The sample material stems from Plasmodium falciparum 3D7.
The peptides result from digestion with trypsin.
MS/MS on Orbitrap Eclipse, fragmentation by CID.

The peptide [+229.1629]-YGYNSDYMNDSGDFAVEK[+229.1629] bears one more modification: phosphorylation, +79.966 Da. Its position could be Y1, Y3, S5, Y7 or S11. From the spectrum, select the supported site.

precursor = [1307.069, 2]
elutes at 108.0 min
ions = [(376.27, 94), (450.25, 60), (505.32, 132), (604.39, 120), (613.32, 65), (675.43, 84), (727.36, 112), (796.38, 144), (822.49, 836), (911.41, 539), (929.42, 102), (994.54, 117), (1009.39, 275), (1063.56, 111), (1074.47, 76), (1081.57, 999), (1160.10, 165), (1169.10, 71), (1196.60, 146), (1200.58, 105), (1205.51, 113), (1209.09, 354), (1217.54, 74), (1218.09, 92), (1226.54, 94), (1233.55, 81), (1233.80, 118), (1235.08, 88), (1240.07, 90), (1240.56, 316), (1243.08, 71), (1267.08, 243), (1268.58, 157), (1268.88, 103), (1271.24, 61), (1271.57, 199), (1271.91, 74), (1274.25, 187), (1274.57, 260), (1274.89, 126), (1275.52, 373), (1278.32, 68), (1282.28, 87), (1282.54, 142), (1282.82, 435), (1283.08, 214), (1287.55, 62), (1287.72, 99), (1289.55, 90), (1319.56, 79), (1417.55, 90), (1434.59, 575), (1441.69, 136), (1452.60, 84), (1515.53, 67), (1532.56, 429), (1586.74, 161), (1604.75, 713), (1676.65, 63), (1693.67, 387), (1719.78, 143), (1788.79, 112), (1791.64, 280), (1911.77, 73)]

The evidence from b3 at 613.32 and b4 at 727.36 fits S5 and not Y3. Compatible with b6 at 1009.39, y12 at 1604.75 and y13 at 1719.78: S5. Not compatible: Y7. It is S5, and not Y1, that fits b2 at 450.25, b3 at 613.32 and b4 at 727.36. The modification is located at S5, i.e. [+229.1629]-YGYNS[+79.9663]DYMNDSGDFAVEK[+229.1629].

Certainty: 99%
Matched peaks:
m/z 376.27: y1
m/z 505.32: y2
m/z 604.39: y3
m/z 675.43: y4
m/z 822.49: y5
m/z 994.54: y7
m/z 1081.57: y8
m/z 1196.60: y9
m/z 1441.69: y11
m/z 1604.75: y12
m/z 1719.78: y13
m/z 450.25: b2
m/z 613.32: b3
m/z 727.36: b4
m/z 1009.39: b6
m/z 1532.56: b10
m/z 1791.64: b13
m/z 1063.56: y8-18
m/z 1586.74: y12-18
m/z 1788.79: y14-98
m/z 796.38: b5-98
m/z 911.41: b6-98
m/z 1074.47: b7-98
m/z 1205.51: b8-98
m/z 1319.56: b9-98
m/z 1434.59: b10-98
m/z 1515.53: b10-17
m/z 1693.67: b13-98
m/z 1911.77: b15-98